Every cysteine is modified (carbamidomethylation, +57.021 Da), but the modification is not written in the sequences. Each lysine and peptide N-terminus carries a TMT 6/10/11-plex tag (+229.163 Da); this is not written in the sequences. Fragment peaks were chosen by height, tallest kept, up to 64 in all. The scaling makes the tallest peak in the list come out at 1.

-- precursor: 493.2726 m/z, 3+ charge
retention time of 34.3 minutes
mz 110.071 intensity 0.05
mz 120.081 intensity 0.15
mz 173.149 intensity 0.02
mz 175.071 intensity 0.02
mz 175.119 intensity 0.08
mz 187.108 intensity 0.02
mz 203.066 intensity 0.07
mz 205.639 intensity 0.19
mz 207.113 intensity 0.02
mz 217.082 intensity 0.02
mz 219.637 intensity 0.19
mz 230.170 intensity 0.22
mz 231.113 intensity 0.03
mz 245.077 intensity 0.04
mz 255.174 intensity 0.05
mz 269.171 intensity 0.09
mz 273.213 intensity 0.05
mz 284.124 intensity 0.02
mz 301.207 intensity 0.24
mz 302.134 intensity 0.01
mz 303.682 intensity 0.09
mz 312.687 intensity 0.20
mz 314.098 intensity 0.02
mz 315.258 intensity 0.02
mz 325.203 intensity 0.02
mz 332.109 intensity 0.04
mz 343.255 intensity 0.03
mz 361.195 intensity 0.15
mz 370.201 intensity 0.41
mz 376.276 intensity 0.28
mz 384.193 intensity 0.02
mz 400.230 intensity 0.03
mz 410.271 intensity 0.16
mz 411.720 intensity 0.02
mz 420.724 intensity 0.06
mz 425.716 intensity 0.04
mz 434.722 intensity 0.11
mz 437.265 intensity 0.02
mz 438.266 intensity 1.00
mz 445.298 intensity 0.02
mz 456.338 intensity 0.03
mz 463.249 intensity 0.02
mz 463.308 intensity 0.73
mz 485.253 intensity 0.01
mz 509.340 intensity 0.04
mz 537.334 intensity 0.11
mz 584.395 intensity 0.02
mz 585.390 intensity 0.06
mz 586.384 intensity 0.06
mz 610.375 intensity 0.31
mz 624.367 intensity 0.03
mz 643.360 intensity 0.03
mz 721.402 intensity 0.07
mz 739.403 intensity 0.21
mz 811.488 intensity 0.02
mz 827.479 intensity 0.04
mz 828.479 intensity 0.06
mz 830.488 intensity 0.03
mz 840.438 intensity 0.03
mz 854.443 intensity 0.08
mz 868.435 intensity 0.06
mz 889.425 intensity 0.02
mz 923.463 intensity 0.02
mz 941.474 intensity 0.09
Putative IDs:
- AHVSDEFSK	99%
Modified residues: only the fixed ones
Chemical formula: C60[13C]8H106N14[15N]2O20
Calculated monoisotopic mass: 1476.7978 Da
Error: -1.3 ppm
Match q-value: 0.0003
Protein: Reticulon-4 (Rtn4, Q99P72)
Protein positions: 902-910
Observed mass: 1476.796 Da
Specificity: one end was not made by the enzyme
Fragment annotation:
mz 110.071 intensity 0.05 ann imm H
mz 120.081 intensity 0.15 ann imm F
mz 173.149 intensity 0.02 ann ?
mz 175.071 intensity 0.02 ann int. SD-CO
mz 175.119 intensity 0.08 ann ?
mz 187.108 intensity 0.02 ann int. VS
mz 203.066 intensity 0.07 ann int. SD
mz 205.639 intensity 0.19 ann ?
mz 207.113 intensity 0.02 ann ?
mz 217.082 intensity 0.02 ann int. DE-CO
mz 219.637 intensity 0.19 ann b2++
mz 230.170 intensity 0.22 ann tag ion
mz 231.113 intensity 0.03 ann ?
mz 245.077 intensity 0.04 ann int. DE
mz 255.174 intensity 0.05 ann ?
mz 269.171 intensity 0.09 ann b3++
mz 273.213 intensity 0.05 ann a1
mz 284.124 intensity 0.02 ann int. VSD-H2O
mz 301.207 intensity 0.24 ann b1
mz 302.134 intensity 0.01 ann int. VSD
mz 303.682 intensity 0.09 ann b4-H2O++
mz 312.687 intensity 0.20 ann b4++
mz 314.098 intensity 0.02 ann int. SDE-H2O
mz 315.258 intensity 0.02 ann ?
mz 325.203 intensity 0.02 ann ?
mz 332.109 intensity 0.04 ann int. SDE
mz 343.255 intensity 0.03 ann ?
mz 361.195 intensity 0.15 ann b5-H2O++
mz 370.201 intensity 0.41 ann b5++
mz 376.276 intensity 0.28 ann y1
mz 384.193 intensity 0.02 ann ?
mz 400.230 intensity 0.03 ann ?
mz 410.271 intensity 0.16 ann a2
mz 411.720 intensity 0.02 ann ?
mz 420.724 intensity 0.06 ann ?
mz 425.716 intensity 0.04 ann b6-H2O++
mz 434.722 intensity 0.11 ann b6++
mz 437.265 intensity 0.02 ann ?
mz 438.266 intensity 1.00 ann b2
mz 445.298 intensity 0.02 ann y2-H2O
mz 456.338 intensity 0.03 ann ?
mz 463.249 intensity 0.02 ann ?
mz 463.308 intensity 0.73 ann y2
mz 485.253 intensity 0.01 ann ?
mz 509.340 intensity 0.04 ann a3
mz 537.334 intensity 0.11 ann b3
mz 584.395 intensity 0.02 ann ?
mz 585.390 intensity 0.06 ann ?
mz 586.384 intensity 0.06 ann ?
mz 610.375 intensity 0.31 ann y3
mz 624.367 intensity 0.03 ann b4
mz 643.360 intensity 0.03 ann ?
mz 721.402 intensity 0.07 ann y4-H2O
mz 739.403 intensity 0.21 ann parent++
mz 811.488 intensity 0.02 ann ?
mz 827.479 intensity 0.04 ann ?
mz 828.479 intensity 0.06 ann ?
mz 830.488 intensity 0.03 ann ?
mz 840.438 intensity 0.03 ann a6
mz 854.443 intensity 0.08 ann y5
mz 868.435 intensity 0.06 ann b6
mz 889.425 intensity 0.02 ann ?
mz 923.463 intensity 0.02 ann y6-H2O
mz 941.474 intensity 0.09 ann y6

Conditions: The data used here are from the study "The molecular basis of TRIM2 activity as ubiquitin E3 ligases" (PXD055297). Organisms in this study: Homo sapiens and Mus musculus. Sample conditions: method: TMT isobaric labelling, high pH reversed-phase fractionation, nanoLC-MS/MS DDA; fraction: fraction 10. Protease: trypsin. The fragments were produced by HCD.